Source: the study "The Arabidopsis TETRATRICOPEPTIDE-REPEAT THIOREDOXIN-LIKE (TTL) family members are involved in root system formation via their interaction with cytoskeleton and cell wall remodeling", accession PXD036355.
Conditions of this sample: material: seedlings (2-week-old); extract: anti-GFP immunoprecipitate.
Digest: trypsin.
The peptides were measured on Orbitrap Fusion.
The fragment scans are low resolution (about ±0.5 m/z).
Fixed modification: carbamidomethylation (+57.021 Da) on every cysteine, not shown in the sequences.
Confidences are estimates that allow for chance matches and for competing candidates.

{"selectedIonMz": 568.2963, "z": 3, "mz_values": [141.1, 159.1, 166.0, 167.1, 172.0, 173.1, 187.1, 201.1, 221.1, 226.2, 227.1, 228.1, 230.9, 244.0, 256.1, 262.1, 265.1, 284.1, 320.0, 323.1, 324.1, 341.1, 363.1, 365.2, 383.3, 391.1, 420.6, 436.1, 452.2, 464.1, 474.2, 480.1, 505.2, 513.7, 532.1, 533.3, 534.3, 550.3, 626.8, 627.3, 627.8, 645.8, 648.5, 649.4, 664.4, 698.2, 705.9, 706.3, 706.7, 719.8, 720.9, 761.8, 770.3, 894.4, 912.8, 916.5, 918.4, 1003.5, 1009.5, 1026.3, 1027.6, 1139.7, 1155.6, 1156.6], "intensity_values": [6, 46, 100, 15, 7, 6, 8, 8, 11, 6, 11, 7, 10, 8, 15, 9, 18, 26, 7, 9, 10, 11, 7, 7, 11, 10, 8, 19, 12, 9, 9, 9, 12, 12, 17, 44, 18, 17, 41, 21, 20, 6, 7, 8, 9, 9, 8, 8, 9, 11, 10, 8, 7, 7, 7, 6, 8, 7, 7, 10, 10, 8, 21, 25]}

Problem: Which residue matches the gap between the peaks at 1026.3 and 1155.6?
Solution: For a gap of 129.3, the match is glutamate (E), with residue mass 129.0.

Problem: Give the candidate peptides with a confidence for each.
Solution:
1) VKHWITFNEPWVF (0.99)

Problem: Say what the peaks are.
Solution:
m/z 159.1: W immonium
m/z 166.0: y1
m/z 256.1: b6 3+
m/z 265.1: y2
m/z 365.2: b3
m/z 383.3: b6 2+
m/z 513.7: b8 2+ or b12 3+
m/z 533.3: b4-H2O
m/z 626.8: b10 2+
m/z 664.4: b5
m/z 719.8: b11 2+
m/z 894.4: b7-H2O
m/z 1009.5: b8-NH3
m/z 1026.3: b8
m/z 1155.6: b9

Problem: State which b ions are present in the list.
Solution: b3, b5, b6, b8, b9, b10 and b11.

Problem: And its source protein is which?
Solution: Beta-D-glucopyranosyl abscisate beta-glucosidase (BGLU18, Q9SE50), residues 199 to 211; the same sequence is also encoded elsewhere (other genes: 13).

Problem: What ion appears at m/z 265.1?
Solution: The peak at m/z 265.1 is assigned to y2, which represents the last 2 residues (VF), charge 1+.